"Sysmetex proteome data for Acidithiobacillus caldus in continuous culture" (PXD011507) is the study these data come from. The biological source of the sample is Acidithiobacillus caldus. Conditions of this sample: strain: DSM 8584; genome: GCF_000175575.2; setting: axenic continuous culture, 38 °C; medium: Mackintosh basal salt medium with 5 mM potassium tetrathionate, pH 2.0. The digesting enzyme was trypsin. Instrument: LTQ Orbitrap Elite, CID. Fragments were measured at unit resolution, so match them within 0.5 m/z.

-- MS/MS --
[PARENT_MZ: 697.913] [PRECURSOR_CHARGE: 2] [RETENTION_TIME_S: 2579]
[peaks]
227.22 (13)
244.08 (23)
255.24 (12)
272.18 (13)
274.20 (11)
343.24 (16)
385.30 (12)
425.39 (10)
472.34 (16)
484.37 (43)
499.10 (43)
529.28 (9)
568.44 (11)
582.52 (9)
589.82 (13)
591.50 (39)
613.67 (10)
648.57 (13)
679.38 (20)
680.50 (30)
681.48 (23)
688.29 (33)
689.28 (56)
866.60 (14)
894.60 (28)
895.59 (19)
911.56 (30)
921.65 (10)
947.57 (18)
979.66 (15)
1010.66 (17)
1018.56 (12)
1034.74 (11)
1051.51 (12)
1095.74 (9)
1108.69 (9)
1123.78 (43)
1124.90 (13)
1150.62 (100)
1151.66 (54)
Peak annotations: y2 +PR at 272.18, y3 +L at 385.30, y4 +V at 484.37, y8 2+ at 499.10, y11 2+ +AVE at 648.57, b8 at 911.56, b9 +V at 1010.66, b10 +L at 1123.78, y2-NH3 at 255.24, y7-NH3 at 866.60, y8-NH3 at 979.66, y9-NH3 at 1108.69, b8-NH3 at 894.60, a10 at 1095.74, precursor-H2O 2+ at 689.28, b8-NH3 iso1 at 895.59, b10 iso1 at 1124.90
Possible identities:
1. VAVELNREVLPR - 99%
Monoisotopic mass: 1393.8041 Da
Bond coverage: 5 of 11
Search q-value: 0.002
Species: Acidithiobacillus caldus
Observed mass: 1393.811 Da
Stretches of unproven order: A2-E4, L5-E8, P11-R12